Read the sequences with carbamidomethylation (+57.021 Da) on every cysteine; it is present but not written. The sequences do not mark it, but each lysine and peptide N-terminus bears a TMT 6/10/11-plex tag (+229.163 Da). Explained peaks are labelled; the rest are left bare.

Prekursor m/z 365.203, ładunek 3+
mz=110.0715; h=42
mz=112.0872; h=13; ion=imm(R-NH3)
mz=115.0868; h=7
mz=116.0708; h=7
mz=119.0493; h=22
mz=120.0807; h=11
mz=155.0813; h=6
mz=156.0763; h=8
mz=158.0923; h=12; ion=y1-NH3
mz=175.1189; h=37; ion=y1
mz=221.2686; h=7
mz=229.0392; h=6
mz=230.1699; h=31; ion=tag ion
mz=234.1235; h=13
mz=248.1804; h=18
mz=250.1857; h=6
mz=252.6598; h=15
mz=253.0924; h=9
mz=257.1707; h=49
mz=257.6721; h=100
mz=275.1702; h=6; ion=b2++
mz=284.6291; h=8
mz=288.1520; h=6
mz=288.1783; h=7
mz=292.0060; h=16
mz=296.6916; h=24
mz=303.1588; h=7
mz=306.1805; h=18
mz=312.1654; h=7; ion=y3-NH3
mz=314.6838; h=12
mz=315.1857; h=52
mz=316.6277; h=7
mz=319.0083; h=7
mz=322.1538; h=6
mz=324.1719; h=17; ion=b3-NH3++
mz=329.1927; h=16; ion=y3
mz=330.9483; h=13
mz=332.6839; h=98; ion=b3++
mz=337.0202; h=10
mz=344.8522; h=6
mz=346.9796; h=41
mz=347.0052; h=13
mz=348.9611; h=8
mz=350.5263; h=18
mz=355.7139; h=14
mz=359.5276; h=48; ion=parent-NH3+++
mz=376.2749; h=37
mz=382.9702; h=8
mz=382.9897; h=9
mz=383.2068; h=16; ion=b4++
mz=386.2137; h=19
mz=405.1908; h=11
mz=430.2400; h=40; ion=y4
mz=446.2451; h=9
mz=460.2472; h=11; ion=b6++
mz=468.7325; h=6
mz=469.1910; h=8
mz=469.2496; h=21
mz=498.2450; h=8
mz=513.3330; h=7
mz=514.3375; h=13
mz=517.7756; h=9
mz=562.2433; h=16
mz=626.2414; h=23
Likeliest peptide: RYDTPGR 0.85
Modifications: only the fixed ones
Calculated mass: 1092.5879 Da
Intensity explained: 30%
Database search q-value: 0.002

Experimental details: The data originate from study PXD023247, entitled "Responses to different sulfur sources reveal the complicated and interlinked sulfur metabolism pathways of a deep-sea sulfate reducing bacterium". Sample organism: Oceanidesulfovibrio marinus. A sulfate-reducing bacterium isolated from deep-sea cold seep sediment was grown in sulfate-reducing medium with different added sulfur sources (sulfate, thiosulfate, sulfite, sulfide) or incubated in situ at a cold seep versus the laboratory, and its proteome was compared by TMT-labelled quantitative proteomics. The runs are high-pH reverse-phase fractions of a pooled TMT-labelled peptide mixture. Experimental condition: run type: fraction series; strain: CS1; material: cells. Protease: trypsin. Mass spectrometer Q Exactive Plus, fragmentation HCD.